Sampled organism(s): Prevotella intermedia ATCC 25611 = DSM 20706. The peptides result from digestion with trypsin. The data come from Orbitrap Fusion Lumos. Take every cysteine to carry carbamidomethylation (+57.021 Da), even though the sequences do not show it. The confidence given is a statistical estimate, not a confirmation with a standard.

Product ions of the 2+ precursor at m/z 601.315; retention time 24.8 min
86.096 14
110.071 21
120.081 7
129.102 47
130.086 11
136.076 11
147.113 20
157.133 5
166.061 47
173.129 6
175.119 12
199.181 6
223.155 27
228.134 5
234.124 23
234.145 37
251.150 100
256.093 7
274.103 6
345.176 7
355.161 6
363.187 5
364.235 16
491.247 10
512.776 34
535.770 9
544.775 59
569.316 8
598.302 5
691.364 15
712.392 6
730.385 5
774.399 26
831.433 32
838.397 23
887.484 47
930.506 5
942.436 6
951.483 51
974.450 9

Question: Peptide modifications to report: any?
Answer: Yes, oxidation on M4.

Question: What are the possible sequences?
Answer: {"IHLM[Oxidation]SLQESK": "99%"}

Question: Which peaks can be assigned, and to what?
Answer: 86.096 -> L/I immonium, 110.071 -> H immonium, 129.102 -> y1-H2O, 130.086 -> y1-NH3, 147.113 -> y1, 223.155 -> a2, 234.145 -> y2, 251.150 -> b2, 345.176 -> y3-H2O, 363.187 -> y3, 364.235 -> b3, 491.247 -> y4, 512.776 -> y9-CH4SO++, 535.770 -> y9-H2O++, 544.775 -> y9++, 569.316 -> precursor-CH4SO++, 598.302 -> b5, 691.364 -> y6, 774.399 -> y7-CH4SO, 838.397 -> y7, 887.484 -> y8-CH4SO, 951.483 -> y8

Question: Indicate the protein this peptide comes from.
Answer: Crinivirus P26 protein (CTI18_01750, A0A2G8I9G6), residues 304 to 313.

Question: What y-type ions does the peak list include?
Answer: y1, y2, y3, y4, y6, y7, y8 and y9.

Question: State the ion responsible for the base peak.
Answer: The ion at m/z 251.150 is b2, corresponding to the first 2 residues (IH), charge 1+.

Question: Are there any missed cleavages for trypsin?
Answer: No missed sites.